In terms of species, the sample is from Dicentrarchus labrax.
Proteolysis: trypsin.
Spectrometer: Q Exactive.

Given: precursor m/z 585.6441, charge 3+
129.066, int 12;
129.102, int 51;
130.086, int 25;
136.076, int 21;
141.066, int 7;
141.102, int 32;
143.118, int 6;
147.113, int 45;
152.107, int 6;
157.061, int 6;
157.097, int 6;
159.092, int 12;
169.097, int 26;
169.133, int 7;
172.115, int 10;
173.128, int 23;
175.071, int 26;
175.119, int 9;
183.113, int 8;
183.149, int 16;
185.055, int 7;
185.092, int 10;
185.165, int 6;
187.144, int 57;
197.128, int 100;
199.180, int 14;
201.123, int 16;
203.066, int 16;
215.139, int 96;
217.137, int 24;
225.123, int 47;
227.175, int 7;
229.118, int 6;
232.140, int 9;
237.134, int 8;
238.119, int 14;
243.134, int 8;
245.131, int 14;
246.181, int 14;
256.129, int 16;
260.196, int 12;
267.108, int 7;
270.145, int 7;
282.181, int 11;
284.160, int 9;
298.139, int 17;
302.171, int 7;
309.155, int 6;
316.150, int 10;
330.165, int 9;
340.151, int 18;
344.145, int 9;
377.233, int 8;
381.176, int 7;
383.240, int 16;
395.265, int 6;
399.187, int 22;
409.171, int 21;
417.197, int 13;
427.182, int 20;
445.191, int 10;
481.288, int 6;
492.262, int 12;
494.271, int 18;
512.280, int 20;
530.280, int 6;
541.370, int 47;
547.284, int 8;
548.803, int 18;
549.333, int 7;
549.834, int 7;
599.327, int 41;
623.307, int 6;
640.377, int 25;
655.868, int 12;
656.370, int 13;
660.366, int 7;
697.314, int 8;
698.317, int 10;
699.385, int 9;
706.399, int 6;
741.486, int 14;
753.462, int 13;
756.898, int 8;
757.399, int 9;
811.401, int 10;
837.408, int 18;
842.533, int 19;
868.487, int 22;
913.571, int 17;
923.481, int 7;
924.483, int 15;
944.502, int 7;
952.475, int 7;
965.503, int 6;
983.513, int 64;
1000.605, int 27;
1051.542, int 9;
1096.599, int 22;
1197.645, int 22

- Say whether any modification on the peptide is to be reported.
  None.

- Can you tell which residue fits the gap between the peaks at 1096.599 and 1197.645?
  That is a gap of 101.046, so it matches threonine (T) (residue mass 101.048).

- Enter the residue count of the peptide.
  It has 15 residues.

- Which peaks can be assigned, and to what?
  y1-H2O+ = 129.102 | y1-NH3+ = 130.086 | y1+ = 147.113 | a2+ = 215.139 | b2-H2O+ = 225.123 | b2+ = 243.134 | y2+ = 246.181 | internal-SLT-H2O = 284.160 | internal-LDS-H2O = 298.139 | internal-SLT = 302.171 | internal-LDS = 316.150 | a3+ = 330.165 | b3-H2O+ = 340.151 | internal-LDD = 344.145 | y6++ = 377.233 | y3+ = 383.240 | a4+ = 417.197 | b4-H2O+ = 427.182 | b4+ = 445.191 | y8++ = 492.262 | y4-H2O+ = 494.271 | y4+ = 512.280 | y9++ = 548.803 | y10++ = 599.327 | y5+ = 640.377 | y11++ = 655.868 | y11++ iso1 = 656.370 | y12++ = 699.385 | y6+ = 753.462 | y13++ = 756.898 | y13++ iso1 = 757.399 | y7+ = 868.487 | y8-H2O+ = 965.503 | y8+ = 983.513 | y9+ = 1096.599 | y10+ = 1197.645

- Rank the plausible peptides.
  ELDSLTLDDIKEHVK, 99%
Probably mixed in: APSATSIPAILK, charge 2, m/z 584.85; its peaks: b2+ = 169.097 | b3+ = 256.129 | y2+ = 260.196 | y5+ = 541.370 | y7+ = 741.486 | y8+ = 842.533 | y9+ = 913.571 | y10+ = 1000.605